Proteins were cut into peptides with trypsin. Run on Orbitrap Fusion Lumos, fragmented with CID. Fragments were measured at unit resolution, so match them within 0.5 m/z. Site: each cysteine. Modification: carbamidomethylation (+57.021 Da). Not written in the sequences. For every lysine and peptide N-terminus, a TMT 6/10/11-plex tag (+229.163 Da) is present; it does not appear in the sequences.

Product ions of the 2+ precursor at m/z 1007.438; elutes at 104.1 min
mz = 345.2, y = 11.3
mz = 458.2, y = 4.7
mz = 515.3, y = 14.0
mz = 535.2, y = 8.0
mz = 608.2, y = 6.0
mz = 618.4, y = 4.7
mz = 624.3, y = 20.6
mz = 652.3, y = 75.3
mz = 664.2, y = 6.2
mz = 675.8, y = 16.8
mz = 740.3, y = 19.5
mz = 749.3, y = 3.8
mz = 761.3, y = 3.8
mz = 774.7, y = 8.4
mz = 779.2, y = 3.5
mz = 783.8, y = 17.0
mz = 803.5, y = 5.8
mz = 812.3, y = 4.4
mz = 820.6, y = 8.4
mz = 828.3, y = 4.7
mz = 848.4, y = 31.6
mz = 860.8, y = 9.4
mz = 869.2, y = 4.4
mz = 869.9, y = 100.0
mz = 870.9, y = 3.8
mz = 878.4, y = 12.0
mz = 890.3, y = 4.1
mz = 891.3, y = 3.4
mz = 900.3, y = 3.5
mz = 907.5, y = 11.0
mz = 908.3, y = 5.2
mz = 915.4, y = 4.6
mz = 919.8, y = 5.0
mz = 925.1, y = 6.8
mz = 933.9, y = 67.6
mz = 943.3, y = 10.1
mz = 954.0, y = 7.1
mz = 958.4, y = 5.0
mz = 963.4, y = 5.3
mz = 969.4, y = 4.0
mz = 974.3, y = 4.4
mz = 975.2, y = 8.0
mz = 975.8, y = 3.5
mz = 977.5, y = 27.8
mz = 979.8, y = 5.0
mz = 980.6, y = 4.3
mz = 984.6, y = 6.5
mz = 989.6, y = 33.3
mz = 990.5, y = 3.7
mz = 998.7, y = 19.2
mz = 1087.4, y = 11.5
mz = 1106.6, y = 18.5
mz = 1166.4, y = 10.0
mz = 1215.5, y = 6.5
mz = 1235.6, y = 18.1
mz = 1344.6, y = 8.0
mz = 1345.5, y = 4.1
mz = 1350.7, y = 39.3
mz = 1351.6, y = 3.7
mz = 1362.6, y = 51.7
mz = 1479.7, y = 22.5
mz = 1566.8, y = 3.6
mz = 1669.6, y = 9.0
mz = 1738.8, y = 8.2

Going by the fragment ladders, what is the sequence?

The precursor ion (m/z 1007.438, charge 2+) has a neutral mass of 2012.861 Da.

For the y series, read from the C-terminus and start from water plus a proton (19.018):
y ion 535.2: +516.2 = a gap, not read here
y ion 664.2: +129.0 = E
y ion 779.2: +115.0 = D
y ion 1166.4: +387.2 = a gap, not read here
y ion 1362.6: +196.2 = a gap that could be P + V
y ion 1669.6: +307.0 = a gap that could be C(+57.02) + F, or C(+57.02) + M(+15.99)
Step from the final y ion to the whole peptide (MH+): 344.3 = D with the terminal +229.16

b ladder (N-terminus first), start = proton (1.007):
b1 345.2: +344.2 = D with the terminal +229.16
b2 458.2: +113.0 = L/I
b3 515.3: +57.1 = G
b4 652.3: +137.0 = H
b5 749.3: +97.0 = P
b6 848.4: +99.1 = V
b7 977.5: +129.1 = E
b8 1106.6: +129.1 = E
b9 1235.6: +129.0 = E
b10 1350.7: +115.1 = D
b11 1479.7: +129.0 = E
b12 1566.8: +87.1 = S
b14 1738.8: +172.0 = a gap that could be A + T, or D + G
Step from the final b ion to the whole peptide (MH+ - H2O): 257.1 = a gap that could be A + W, or C(+57.02) + P, or E + Q, or R + T

These steps get as far as DLGHPVEEEDES[172.0][257.1], leaving the gaps open. Any L could be I.

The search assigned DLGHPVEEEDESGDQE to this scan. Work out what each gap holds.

172.0 Da is GD, whose residues add up to 172.048.
257.1 Da is QE, whose residues add up to 257.101.
Total: 2012.865 Da calculated, 2012.861 Da from the precursor.

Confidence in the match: very high
Marked peaks: 869.9 -> b14 2+; 652.3 -> b4; 933.9 -> b15 2+; 1362.6 -> y12; 1350.7 -> b10; 848.4 -> b6; 977.5 -> b7; 1479.7 -> b11; 624.3 -> a4; 740.3 -> b11 2+; 998.7 -> parent-H2O 2+; 1106.6 -> b8; 1235.6 -> b9; 783.8 -> b12 2+; 675.8 -> b10 2+; 515.3 -> b3; 345.2 -> b1; 1166.4 -> y10; 1669.6 -> y15; 820.6 -> a6; 1738.8 -> b14; 535.2 -> y5; 1344.6 -> y12-H2O; 664.2 -> y6; 458.2 -> b2; 618.4 -> b9 2+; 812.3 -> b13 2+; 890.3 -> y8-H2O; 749.3 -> b5; 761.3 -> y7-H2O; 1351.6 -> b10 isotope; 1566.8 -> b12; 779.2 -> y7